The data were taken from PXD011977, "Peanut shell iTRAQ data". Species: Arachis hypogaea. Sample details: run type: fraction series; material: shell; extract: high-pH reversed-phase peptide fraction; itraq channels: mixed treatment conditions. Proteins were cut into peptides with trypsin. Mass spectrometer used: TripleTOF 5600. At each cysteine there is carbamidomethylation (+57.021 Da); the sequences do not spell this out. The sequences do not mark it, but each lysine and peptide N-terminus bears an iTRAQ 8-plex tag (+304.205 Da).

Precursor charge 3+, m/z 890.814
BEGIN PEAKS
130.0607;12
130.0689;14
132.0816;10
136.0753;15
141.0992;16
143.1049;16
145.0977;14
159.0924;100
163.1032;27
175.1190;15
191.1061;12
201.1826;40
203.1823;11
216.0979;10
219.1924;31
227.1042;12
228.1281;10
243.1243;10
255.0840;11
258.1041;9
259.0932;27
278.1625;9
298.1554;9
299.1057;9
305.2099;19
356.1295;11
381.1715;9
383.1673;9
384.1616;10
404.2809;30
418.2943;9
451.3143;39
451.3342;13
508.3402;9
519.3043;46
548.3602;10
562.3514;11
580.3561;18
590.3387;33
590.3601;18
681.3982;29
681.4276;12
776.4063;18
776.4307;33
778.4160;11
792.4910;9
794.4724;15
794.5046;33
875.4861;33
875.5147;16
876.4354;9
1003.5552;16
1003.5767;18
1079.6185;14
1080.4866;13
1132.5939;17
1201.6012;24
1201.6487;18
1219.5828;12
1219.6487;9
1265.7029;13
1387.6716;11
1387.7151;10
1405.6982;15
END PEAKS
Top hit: VDAWVQESWWEGVITEK
Probability: 99%
Mods: only the fixed ones
Calculated mass: 2669.3951 Da
Share of listed intensity explained: 47%
Cleavages seen: 14 of 16
Fragment assignments:
451.3143 y1
580.3561 y2
681.3982 y3
794.5046 y4
1079.6185 y7
1265.7029 y8
404.2809 b1
519.3043 b2
590.3387 b3
776.4307 b4
875.4861 b5
1003.5552 b6
1132.5939 b7
1219.6487 b8
1405.6982 b9
1201.6012 b8-H2O
1387.7151 b9-H2O
562.3514 a3
159.0924 immonium W
305.2099 cleaved tag